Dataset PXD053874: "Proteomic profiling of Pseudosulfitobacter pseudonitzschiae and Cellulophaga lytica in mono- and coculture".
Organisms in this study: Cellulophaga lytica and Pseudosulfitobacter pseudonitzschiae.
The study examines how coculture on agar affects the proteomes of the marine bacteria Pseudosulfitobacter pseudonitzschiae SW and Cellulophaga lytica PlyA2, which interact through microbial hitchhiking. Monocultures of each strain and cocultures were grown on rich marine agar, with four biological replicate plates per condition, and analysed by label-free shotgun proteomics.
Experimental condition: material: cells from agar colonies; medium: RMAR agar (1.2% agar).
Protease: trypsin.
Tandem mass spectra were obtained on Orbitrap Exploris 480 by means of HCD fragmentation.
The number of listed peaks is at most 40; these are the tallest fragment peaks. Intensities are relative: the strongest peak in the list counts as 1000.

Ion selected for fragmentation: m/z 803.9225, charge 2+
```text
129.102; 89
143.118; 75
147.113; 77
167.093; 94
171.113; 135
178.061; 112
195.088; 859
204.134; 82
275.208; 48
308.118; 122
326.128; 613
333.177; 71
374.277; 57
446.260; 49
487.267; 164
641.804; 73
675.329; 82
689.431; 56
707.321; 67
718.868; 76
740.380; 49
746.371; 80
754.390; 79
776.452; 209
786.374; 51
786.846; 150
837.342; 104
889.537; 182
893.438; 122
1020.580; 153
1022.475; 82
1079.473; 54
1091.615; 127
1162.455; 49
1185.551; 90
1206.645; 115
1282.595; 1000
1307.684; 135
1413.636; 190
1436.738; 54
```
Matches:
1) VAETDAMLSSLDVKK (prob. 0.99)
Modified residues: none
Monoisotopic mass: 1605.8284 Da
Share of listed intensity explained: 27%
Bonds covered: 11 of 14
Fragment ions: 147.113 is y1; 275.208 is y2; 374.277 is y3; 776.452 is y7; 889.537 is y8; 1020.580 is y9; 1091.615 is y10; 1206.645 is y11; 1307.684 is y12; 1436.738 is y13; 718.868 is y13^2; 754.390 is y14^2; 171.113 is b2; 129.102 is y1-H2O; 143.118 is a2